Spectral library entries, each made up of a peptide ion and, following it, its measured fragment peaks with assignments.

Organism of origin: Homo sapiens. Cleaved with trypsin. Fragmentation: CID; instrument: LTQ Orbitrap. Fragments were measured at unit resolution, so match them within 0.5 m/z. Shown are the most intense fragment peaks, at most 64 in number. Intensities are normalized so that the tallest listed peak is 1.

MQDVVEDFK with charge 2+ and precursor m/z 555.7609
851.25 <1.00> y7
896.42 <0.76>
546.16 <0.72>
540.47 <0.66>
542.99 <0.50>
895.60 <0.49>
539.24 <0.49>
417.52 <0.37>
749.42 <0.35>
637.40 <0.29> y5
736.55 <0.27>
490.33 <0.25> y8^2
547.04 <0.24>
817.25 <0.23> b7
294.07 <0.22> y2
537.98 <0.22> y4
448.60 <0.22>
260.00 <0.20> b2
524.90 <0.20>
496.76 <0.19>
897.43 <0.19>
633.75 <0.18>
416.35 <0.18>
833.36 <0.18>
911.19 <0.17>
865.34 <0.17>
536.94 <0.17>
375.19 <0.15> b3
474.27 <0.15> b4
213.15 <0.14>
582.56 <0.13>
533.16 <0.13>
440.42 <0.13>
684.39 <0.13>
640.17 <0.12>
409.31 <0.12> y3
593.16 <0.12>
662.30 <0.12>
690.97 <0.11>
534.50 <0.11>
583.38 <0.11>
394.42 <0.11>
851.86 <0.10>
246.33 <0.10>
655.47 <0.10>
776.63 <0.10>
569.41 <0.10>
447.17 <0.10>
689.49 <0.10>
748.59 <0.10>
734.47 <0.09>
528.26 <0.09>
360.03 <0.09>
654.65 <0.09>
541.40 <0.09>
576.28 <0.09>
521.55 <0.09>
473.58 <0.09>
944.49 <0.09>
649.57 <0.09>
725.39 <0.09>
506.12 <0.09>
620.68 <0.08>
784.95 <0.08>
Est. probability: 99%